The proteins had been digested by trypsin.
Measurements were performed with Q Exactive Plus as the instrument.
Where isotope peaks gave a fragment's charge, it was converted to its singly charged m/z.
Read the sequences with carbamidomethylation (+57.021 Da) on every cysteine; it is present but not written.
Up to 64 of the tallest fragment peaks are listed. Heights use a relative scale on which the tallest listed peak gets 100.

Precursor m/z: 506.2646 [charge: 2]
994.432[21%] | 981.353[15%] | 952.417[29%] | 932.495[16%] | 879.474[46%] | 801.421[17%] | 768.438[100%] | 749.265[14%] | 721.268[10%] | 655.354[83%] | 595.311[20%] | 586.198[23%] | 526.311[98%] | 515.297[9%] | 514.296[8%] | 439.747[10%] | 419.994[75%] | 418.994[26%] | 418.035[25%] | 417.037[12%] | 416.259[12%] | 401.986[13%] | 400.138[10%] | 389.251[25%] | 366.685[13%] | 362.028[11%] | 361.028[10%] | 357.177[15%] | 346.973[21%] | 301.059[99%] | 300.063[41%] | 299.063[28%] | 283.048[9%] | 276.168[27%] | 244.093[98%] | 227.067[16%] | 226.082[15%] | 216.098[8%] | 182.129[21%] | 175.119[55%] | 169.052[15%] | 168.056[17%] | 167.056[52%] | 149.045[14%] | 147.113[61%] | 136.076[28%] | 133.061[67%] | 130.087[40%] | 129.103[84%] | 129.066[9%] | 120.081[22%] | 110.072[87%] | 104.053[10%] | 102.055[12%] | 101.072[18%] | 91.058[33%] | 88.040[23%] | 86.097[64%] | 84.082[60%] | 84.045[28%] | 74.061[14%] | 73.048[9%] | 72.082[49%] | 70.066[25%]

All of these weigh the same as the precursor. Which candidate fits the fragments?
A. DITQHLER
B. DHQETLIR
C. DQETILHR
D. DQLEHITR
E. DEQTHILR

Pick D, DQLEHITR. b and y ion matches: 1 for A, 1 for B, 3 for C, 8 for D and 1 for E.

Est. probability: 0.99
Fragment matches: y6+ = 768.438, b2+ = 244.093, y4+ = 526.311, Imm-H = 110.072, y5+ = 655.354, Imm-L/I = 86.097, y1+ = 175.119, y7-NH3+ = 879.474, Imm-E-H2O = 84.045, y2+ = 276.168, y3+ = 389.251, a1+ = 88.040, Imm-Q = 101.072, b2-NH3+ = 227.067, b3+ = 357.177, b2-H2O+ = 226.082, Imm-T = 74.061, Imm-E = 102.055, y7-H2O++ = 439.747, a2+ = 216.098